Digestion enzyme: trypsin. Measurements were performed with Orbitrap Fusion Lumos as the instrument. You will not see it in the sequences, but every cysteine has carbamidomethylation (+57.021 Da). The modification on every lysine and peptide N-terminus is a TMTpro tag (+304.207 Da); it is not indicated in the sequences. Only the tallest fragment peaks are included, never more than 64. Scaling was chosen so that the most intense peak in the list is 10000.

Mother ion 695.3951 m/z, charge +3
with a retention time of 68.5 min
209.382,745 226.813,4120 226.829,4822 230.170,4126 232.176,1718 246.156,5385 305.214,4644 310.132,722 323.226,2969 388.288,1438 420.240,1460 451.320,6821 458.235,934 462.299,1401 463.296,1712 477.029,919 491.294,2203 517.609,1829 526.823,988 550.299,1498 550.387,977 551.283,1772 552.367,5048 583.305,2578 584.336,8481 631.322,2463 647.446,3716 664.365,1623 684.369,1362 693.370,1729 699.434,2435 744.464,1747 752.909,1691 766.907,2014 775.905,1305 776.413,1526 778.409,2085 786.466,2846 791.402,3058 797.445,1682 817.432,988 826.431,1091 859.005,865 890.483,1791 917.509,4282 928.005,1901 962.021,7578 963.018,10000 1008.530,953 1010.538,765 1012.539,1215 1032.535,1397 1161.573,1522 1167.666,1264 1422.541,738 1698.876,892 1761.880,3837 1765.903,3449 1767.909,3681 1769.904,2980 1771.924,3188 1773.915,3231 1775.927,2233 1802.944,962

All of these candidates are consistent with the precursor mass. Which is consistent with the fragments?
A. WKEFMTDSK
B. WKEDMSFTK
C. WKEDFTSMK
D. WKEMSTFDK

Answer: B
A count of matched b and y ions gives 8 for A, 16 for B, 11 for C and 8 for D.

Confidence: 99%
Fragment ions: 305.214 [whole tag]; 451.320 [y1]; 462.299 [b2^2+]; 463.296 [a1]; 491.294 [b1]; 526.823 [b3^2+]; 552.367 [y2]; 584.336 [b4^2+]; 684.369 [b6-18^2+]; 693.370 [b6^2+]; 699.434 [y3]; 766.907 [b7^2+]; 786.466 [y4]; 797.445 [y8^2+]; 817.432 [b8^2+]; 917.509 [y5]; 1032.535 [y6]; 1161.573 [y7]; 1167.666 [b4]